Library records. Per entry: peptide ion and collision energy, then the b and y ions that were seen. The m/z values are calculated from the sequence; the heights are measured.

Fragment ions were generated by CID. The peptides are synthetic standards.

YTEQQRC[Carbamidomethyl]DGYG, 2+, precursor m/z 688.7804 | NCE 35
239.103 7 y(2)
265.118 6 b(2)
296.124 4 y(3)
364.145 1 y(6)^2
394.161 2 b(3)
403.693 1 b(6)^2
411.151 4 y(4)
428.174 1 y(7)^2
492.204 1 y(8)^2
522.219 7 b(4)
541.222 15 b(8)^2
556.725 9 y(9)^2
569.733 23 b(9)^2
571.182 8 y(5)
607.249 7 y(10)^2
650.278 11 b(5)
651.264 100 b(10)^2
727.283 23 y(6)
806.379 14 b(6)
855.341 17 y(7)
966.410 11 b(7)
983.400 14 y(8)
1081.437 17 b(8)
1112.443 14 y(9)
1138.458 18 b(9)
1213.490 2 y(10)

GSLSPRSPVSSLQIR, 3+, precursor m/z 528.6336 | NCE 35
175.119 2 y(1)
208.634 1 y(3)^2
258.145 3 b(3)
265.176 1 y(4)^2
288.203 5 y(2)
308.692 3 y(5)^2
343.185 3 b(7)^2
345.177 20 b(4)
352.208 12 y(6)^2
391.711 1 b(8)^2
416.262 18 y(3)
441.246 24 b(9)^2
450.269 2 y(8)^2
484.762 4 b(10)^2
493.785 1 y(9)^2
529.346 1 y(4)
571.836 2 y(10)^2
584.820 9 b(12)^2
598.331 1 b(6)
616.378 9 y(5)
620.362 77 y(11)^2
648.849 3 b(13)^2
663.878 100 y(12)^2
685.363 2 b(7)
703.410 33 y(6)
705.391 4 b(14)^2
720.420 28 y(13)^2
763.936 1 y(14)^2
782.416 1 b(8)
802.478 1 y(7)
881.484 7 b(9)
899.531 1 y(8)
968.516 1 b(10)
986.563 1 y(9)
1055.548 1 b(11)
1168.632 1 b(12)

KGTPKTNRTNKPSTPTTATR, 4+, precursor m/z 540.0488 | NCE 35
171.445 3 b(5)^3
175.119 3 y(1)
186.124 2 b(2)
224.629 1 y(4)^2
243.141 1 b(7)^3
256.663 1 b(5)^2
275.153 1 y(5)^2
276.167 5 y(2)
287.171 2 b(3)
295.175 1 b(8)^3
323.680 70 y(6)^2
347.204 11 y(3)
353.865 1 y(10)^3
364.208 1 b(7)^2
374.203 6 y(7)^2
384.224 1 b(4)
417.719 2 y(8)^2
425.561 4 y(12)^3
441.921 7 b(12)^3
442.259 7 b(8)^2
448.251 44 y(4)
466.246 13 y(9)^2
470.932 7 b(13)^3
477.595 8 y(13)^3
492.783 54 b(9)^2
504.614 88 b(14)^3
512.319 7 b(5)
515.609 13 y(14)^3
530.293 8 y(10)^2
549.292 34 y(15)^3
549.299 34 y(5)
570.648 9 b(16)^3
587.315 5 y(11)^2
604.331 7 b(17)^3
613.367 6 b(6)
613.852 20 b(11)^2
624.341 61 y(17)^3
637.839 7 y(12)^2
646.352 100 y(6)
658.024 20 y(18)^3
661.692 7 b(19)^3
662.378 12 b(12)^2
705.894 4 b(13)^2
747.400 53 y(7)
756.418 60 b(14)^2
772.911 1 y(14)^2
804.944 1 b(15)^2
823.434 5 y(15)^2
834.432 3 y(8)
883.511 1 b(8)
887.482 1 y(16)^2
931.484 6 y(9)
936.008 2 y(17)^2
941.511 1 b(18)^2
1015.043 1 y(19)^2
1098.601 1 b(10)
1226.696 1 b(11)

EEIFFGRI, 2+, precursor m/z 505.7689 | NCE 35
259.092 7 b(2)
288.203 3 y(2)
320.184 3 y(5)^2
345.224 100 y(3)
372.177 6 b(3)
376.726 11 y(6)^2
440.222 5 b(7)^2
492.293 70 y(4)
519.245 2 b(4)
639.361 49 y(5)
666.313 3 b(5)
723.335 1 b(6)
752.445 12 y(6)
879.436 1 b(7)
881.488 1 y(7)

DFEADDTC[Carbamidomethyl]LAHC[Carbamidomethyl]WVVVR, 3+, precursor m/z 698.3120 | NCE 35
263.103 11 b(2)
274.187 1 y(2)
373.256 1 y(3)
392.145 8 b(3)
409.721 1 y(6)^2
463.182 5 b(4)
472.324 2 y(4)
478.250 5 y(7)^2
513.769 5 y(8)^2
570.311 3 y(9)^2
578.209 2 b(5)
638.251 1 b(11)^2
650.326 6 y(10)^2
658.404 1 y(5)
700.850 1 y(11)^2
718.266 1 b(12)^2
758.363 13 y(12)^2
794.284 1 b(7)
811.306 1 b(13)^2
815.877 44 y(13)^2
818.434 1 y(6)
851.395 88 y(14)^2
860.840 1 b(14)^2
910.374 1 b(15)^2
915.917 100 y(15)^2
954.315 1 b(8)
955.493 1 y(7)
989.451 1 y(16)^2
1026.530 1 y(8)
1067.399 1 b(9)
1138.436 1 b(10)
1139.614 1 y(9)
1275.495 1 b(11)
1299.645 1 y(10)
1435.525 1 b(12)

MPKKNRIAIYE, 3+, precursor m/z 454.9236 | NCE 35
148.060 10 y(1)
229.101 1 b(2)
243.149 1 b(4)^2
300.170 1 b(5)^2
311.124 14 y(2)
357.195 1 b(3)
378.221 1 b(6)^2
424.208 3 y(3)
439.740 7 y(7)^2
470.281 6 b(8)^2
485.290 1 b(4)
495.245 3 y(4)
526.823 34 b(9)^2
567.835 4 y(9)^2
599.333 6 b(5)
608.329 100 y(5)
608.355 100 b(10)^2
616.362 24 y(10)^2
755.435 1 b(6)
764.430 1 y(6)
878.473 1 y(7)
939.556 1 b(8)
1006.568 1 y(8)
1052.640 1 b(9)

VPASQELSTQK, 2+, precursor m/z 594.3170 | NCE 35
197.128 2 b(2)
268.166 2 b(3)
275.171 1 y(2)
353.193 1 y(6)^2
355.198 2 b(4)
376.219 3 y(3)
417.222 1 y(7)^2
460.738 1 y(8)^2
463.251 6 y(4)
483.256 3 b(5)
496.256 2 y(9)^2
544.783 100 y(10)^2
576.335 30 y(5)
612.299 3 b(6)
705.378 9 y(6)
725.383 4 b(7)
812.415 1 b(8)
833.436 6 y(7)
913.463 2 b(9)
920.468 10 y(8)
991.505 17 y(9)
1041.521 9 b(10)
1088.558 2 y(10)